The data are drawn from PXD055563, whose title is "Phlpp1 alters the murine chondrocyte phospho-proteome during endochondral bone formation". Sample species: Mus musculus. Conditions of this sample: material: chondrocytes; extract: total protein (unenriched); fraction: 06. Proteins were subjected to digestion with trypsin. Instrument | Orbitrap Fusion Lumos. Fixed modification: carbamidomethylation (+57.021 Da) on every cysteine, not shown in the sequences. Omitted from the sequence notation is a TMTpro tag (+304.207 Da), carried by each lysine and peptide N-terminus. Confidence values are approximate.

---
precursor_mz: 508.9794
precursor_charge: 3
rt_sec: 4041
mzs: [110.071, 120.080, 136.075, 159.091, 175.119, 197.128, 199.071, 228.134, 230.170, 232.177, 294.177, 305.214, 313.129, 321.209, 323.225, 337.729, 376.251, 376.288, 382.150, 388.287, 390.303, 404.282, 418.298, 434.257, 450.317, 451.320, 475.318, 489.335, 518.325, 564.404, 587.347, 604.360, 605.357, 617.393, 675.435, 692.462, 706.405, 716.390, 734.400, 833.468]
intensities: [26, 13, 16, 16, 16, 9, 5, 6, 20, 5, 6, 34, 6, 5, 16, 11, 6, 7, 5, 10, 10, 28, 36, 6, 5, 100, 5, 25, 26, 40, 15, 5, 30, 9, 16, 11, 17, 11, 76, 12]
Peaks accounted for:
228.13  VQ internal
305.21  cleaved tag
376.29  a1
404.28  b1
451.32  y1
518.33  b2
564.40  y2
587.35  b3-H2O
605.36  b3
675.44  y3-NH3
692.46  y3
706.41  a4
716.39  b4-H2O
734.40  b4
833.47  b5
Possible identities:
1. VNSEVQLK (confidence 99%)
Formula: C55[13C]14H119N13[15N]4O20 | Calculated monoisotopic mass: 1523.9168 Da | Precursor error: -0.3 ppm | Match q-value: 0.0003